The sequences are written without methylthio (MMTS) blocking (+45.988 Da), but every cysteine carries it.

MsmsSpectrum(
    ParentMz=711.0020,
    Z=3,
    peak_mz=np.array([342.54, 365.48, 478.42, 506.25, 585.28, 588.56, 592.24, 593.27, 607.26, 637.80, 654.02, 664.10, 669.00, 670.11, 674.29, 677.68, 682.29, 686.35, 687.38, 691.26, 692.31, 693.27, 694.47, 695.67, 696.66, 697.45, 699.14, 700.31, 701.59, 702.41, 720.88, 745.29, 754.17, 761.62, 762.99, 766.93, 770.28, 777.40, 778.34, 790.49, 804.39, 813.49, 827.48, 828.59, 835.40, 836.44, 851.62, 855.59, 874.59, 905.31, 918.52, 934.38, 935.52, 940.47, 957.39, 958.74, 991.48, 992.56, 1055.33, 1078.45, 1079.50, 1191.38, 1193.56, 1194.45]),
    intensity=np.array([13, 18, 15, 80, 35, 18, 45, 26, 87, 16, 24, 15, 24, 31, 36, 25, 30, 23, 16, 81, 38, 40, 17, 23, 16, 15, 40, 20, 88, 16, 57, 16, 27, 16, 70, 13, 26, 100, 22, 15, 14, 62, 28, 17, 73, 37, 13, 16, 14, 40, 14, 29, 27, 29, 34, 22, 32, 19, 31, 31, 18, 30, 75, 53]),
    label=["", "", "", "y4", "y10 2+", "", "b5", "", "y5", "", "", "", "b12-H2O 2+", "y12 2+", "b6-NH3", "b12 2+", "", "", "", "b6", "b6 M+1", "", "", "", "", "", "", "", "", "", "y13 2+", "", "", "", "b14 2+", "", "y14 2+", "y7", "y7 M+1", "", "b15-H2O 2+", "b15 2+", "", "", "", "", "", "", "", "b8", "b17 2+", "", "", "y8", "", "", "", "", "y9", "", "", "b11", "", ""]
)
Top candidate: AQDNYVTLGNDYGLTPICK - 0.99
Modifications: only the fixed ones
Formula: C92H143N23O31S2
Precursor mass error: +3.7 ppm
From protein: Fatty acid synthase (BEMITA_LOCUS7657, A0A9P0F5D1)
Taxon: Bemisia tabaci
Stretches of unproven order: A1-Y5, G13-L14, P16-I17, C18-K19

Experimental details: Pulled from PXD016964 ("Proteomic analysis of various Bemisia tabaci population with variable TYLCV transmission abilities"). Sample species: Bemisia tabaci. The protease used was trypsin. Instrument used: LTQ Orbitrap Velos. Expect fragment mass errors of up to 0.5 m/z.